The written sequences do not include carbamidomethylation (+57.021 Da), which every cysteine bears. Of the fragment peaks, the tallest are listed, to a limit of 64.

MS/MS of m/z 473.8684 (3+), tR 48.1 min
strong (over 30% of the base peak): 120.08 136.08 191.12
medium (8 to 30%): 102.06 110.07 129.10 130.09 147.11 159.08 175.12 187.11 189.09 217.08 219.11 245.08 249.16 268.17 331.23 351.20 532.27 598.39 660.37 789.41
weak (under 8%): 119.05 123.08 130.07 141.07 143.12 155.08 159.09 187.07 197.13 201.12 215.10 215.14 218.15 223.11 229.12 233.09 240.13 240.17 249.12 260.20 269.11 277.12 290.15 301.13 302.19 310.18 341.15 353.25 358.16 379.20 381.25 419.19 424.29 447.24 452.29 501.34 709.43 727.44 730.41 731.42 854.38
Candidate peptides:
* DAYSEFEMHYK (confidence 99%)
Calculated monoisotopic mass: 1418.5813 Da | Mass error: +1.5 ppm | Protein: FMN hydroxy acid dehydrogenase domain-containing protein (PTTT1_LOCUS47036, A0A8J9SF58) | Location: 21-31 | Taxon: Phaeodactylum tricornutum | Order taken from the database: D1-A2, Y3-E5, F6-M8
Assignments:
immonium E	102.06
immonium H	110.07
immonium F	120.08
y1-H2O	129.10
y1-NH3	130.09
immonium Y	136.08
y1	147.11
a2	159.08
b2	187.07
y2	310.18
y3	447.24
y6	854.38

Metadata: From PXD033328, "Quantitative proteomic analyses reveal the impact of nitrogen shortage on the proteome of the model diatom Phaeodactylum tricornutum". The sample originates from Phaeodactylum tricornutum. Conditions of this sample: strain: Pt1 CCMP2561; material: cells; time: 7 days. The peptides result from digestion with trypsin. The fragmentation method was HCD, and the measurements were made on Q Exactive HF.